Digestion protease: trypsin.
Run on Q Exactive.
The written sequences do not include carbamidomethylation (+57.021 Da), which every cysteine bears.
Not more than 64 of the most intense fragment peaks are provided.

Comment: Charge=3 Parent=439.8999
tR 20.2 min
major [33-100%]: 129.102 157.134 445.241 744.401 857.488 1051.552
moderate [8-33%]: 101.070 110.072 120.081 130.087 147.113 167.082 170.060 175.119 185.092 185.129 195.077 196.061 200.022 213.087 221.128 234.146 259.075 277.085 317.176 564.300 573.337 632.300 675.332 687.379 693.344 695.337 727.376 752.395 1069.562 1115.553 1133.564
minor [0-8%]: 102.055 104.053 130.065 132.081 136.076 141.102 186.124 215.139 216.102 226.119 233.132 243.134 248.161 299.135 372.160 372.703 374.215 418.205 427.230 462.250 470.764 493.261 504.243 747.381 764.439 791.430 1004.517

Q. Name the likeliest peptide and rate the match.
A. AIEM[+15.9949]LGNKPNSK
How sure: very strong

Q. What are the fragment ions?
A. y(1) = 147.113; y(2) = 234.146; y(4) = 445.241; y(5) = 573.337; y(6) = 687.379; y(7) = 744.401; y(7)^2 = 372.703; y(8) = 857.488; y(9) = 1004.517; y(10) = 1133.564; b(2) = 185.129; y(1)-H2O = 129.102; y(1)-NH3 = 130.087; y(4)-H2O = 427.230; y(7)-NH3 = 727.376; y(10)-CH4SO = 1069.562; y(10)-H2O = 1115.553; a(2) = 157.134; internal IE-CO = 215.139; internal IE = 243.134; internal EM[+15.9949]-H2O = 259.075; internal EM[+15.9949] = 277.085; internal PNS = 299.135; E immonium = 102.055; M immonium = 104.053